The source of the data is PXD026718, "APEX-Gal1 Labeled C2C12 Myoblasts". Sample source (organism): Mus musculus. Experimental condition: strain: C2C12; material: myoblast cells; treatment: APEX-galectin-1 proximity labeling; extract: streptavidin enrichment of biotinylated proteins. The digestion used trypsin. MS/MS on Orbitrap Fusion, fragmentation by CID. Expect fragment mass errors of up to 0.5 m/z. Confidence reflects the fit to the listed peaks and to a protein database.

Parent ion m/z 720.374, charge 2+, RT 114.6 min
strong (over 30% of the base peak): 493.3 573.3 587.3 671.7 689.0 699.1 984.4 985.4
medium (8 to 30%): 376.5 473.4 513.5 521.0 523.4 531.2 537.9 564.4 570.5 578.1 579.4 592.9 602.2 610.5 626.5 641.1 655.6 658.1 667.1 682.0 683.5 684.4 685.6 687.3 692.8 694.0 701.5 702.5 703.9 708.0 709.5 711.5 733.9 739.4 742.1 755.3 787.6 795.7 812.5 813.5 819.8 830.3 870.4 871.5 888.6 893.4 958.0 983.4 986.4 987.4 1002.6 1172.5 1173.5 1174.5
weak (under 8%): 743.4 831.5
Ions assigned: {"y1": 376.5, "y2": 523.4, "b5": 602.2, "y3": 610.5, "b6-H2O": 683.5, "b6-NH3": 684.4, "b6": 701.5, "precursor-H2O²⁺": 711.5, "y4": 739.4, "b7-H2O": 812.5, "b7": 830.3}
Top candidate: MNLENVESFK(tmt)
Assignment confidence: moderate